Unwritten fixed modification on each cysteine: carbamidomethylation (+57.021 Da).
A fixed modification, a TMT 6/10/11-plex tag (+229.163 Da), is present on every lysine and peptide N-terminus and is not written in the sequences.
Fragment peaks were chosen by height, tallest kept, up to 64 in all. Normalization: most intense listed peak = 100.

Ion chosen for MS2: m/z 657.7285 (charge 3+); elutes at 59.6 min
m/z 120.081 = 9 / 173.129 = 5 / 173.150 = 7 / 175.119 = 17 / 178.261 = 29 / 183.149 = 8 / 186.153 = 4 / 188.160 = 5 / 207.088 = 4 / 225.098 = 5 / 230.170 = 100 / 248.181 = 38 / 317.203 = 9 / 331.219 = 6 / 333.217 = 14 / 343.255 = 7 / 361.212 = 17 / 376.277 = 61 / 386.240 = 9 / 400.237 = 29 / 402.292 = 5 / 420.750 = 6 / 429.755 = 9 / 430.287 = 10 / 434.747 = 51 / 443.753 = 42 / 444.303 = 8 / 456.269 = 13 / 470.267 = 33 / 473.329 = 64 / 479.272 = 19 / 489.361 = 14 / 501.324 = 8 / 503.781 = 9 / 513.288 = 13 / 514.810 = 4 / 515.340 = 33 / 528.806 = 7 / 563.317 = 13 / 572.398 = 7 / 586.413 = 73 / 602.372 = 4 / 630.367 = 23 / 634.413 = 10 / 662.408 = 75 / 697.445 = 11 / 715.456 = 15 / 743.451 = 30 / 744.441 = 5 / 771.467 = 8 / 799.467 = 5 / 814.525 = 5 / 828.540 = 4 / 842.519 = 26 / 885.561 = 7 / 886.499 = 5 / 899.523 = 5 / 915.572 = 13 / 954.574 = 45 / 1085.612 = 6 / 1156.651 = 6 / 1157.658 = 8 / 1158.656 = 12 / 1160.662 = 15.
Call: TIAFHSAVSLEPIK
Assignment confidence: 99%
PTMs: only the fixed ones
Elemental formula: C86[13C]8H153N19[15N]2O24
Theoretical neutral mass: 1970.1606 Da
Error: +1.5 ppm
Intensity explained: 56%
Bonds covered: 13 of 13
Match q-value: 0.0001
Identified fragments: 120.08 Imm-F, 207.09 int(HS-H2O), 225.10 int(HS), 230.17 whole tag, 331.22 b1, 376.28 y1, 400.24 b5(2+), 434.75 b6-H2O(2+), 443.75 b6(2+), 444.30 b2, 470.27 b7-H2O(2+), 479.27 b7(2+), 489.36 y2, 515.34 b3, 528.81 b8(2+), 563.32 b9-H2O(2+), 586.41 y3, 634.41 a4, 662.41 b4, 697.45 y4-H2O, 715.46 y4, 771.47 a5, 799.47 b5, 828.54 y5, 886.50 b6, 915.57 y6

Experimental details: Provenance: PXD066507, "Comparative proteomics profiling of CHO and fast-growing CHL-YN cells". The sample comes from Cricetulus griseus. Experimental condition: tmt channels: CHO-K1-IgG cells, CHL-YN-IgG cells, lung tissue (triplicates); fraction: 24. Cleavage enzyme: trypsin. For these measurements the instrument was Orbitrap Fusion Lumos and fragmentation was done by HCD.